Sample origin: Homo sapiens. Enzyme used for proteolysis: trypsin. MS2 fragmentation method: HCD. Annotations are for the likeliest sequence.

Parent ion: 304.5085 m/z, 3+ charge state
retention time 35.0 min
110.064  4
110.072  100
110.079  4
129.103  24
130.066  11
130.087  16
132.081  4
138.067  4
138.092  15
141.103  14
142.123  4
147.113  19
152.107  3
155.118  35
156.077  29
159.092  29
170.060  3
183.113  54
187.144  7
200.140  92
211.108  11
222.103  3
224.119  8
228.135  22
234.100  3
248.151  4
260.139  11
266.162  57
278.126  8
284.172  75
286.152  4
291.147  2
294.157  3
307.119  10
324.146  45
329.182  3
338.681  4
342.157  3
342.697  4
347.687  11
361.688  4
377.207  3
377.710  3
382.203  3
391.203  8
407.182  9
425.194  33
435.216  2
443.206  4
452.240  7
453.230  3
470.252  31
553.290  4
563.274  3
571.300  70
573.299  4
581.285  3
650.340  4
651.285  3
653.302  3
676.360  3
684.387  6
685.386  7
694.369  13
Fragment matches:
ion	m/z
y1 +K	147.11
y2 +H	284.17
y3 +W	470.25
y4 +T	571.30
y4++	286.15
y5 +L	684.39
y5++	342.70
b2 +IN	228.14
y1-H2O	129.10
y1-NH3	130.09
y2-H2O	266.16
y3-H2O	452.24
y3-NH3	453.23
y4-H2O	553.29
y6-NH3++	391.20
b2-NH3	211.11
a2	200.14
int. WH	324.15
int. NLT	329.18
int. TWH-H2O	407.18
int. TWH	425.19
imm. H	110.07
imm. W	159.09
Best candidate: INLTWHK
Confidence: near certain
Competing matches: none in contention
Modifications: none
Molecular formula: C43H66N12O10
Monoisotopic mass: 910.5025 Da
Error: +1.3 ppm
Intensity explained: 68%
Bonds covered: 5 of 6
Protein match: Interleukin-1 receptor type 2 (IL1R2, P27930)
Residues: 65-71
Precursor neutral mass: 910.504 Da
Order taken from the database: I1-N2